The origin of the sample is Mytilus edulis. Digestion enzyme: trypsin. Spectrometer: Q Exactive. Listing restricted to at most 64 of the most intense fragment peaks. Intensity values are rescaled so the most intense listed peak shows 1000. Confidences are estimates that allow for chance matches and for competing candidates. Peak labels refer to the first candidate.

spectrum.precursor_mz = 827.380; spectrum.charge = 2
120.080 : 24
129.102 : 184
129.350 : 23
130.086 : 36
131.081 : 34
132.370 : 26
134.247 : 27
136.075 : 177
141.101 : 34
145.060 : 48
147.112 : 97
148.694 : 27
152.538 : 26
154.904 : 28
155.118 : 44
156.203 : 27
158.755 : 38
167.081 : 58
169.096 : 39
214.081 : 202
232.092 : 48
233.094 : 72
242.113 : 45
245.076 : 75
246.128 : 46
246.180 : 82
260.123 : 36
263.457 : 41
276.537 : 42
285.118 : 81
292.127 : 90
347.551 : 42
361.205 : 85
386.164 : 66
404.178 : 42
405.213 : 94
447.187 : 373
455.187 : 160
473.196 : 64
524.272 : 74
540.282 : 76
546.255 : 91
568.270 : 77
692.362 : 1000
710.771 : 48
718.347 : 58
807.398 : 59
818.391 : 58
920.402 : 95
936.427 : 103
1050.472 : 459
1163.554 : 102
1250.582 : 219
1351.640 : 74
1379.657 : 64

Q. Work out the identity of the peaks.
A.
y1 +K	147.112
y2 +V	246.180
y3 +D	361.205
y4 +Y	524.272
y6 +PA	692.362
y7 +D	807.398
y8 +E	936.427
y9 +N	1050.472
y10 +I	1163.554
y11 +S	1250.582
y12 +T	1351.640
b2 +SG	145.060
b3 +S	232.092
b5 +AT	404.178
b8 +SIN	718.347
y1-H2O	129.102
y1-NH3	130.086
b3-H2O	214.081
b4-H2O	285.118
b5-H2O	386.164
b6-H2O	473.196
precursor-H2O++	818.391
int(PA-CO)	141.101
int(PA)	169.096
int(SAT-H2O)	242.113
int(ED)	245.076
int(SAT)	260.123
int(DPAY)	447.187
int(PAYDV)	546.255
immonium Y	136.075

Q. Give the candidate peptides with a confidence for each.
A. SGSATSINEDPAYDVK
Conf.: very high, 99%

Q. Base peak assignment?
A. The annotation at m/z 692.362 is y6, which stands for the last 6 residues (PAYDVK), charge 1+.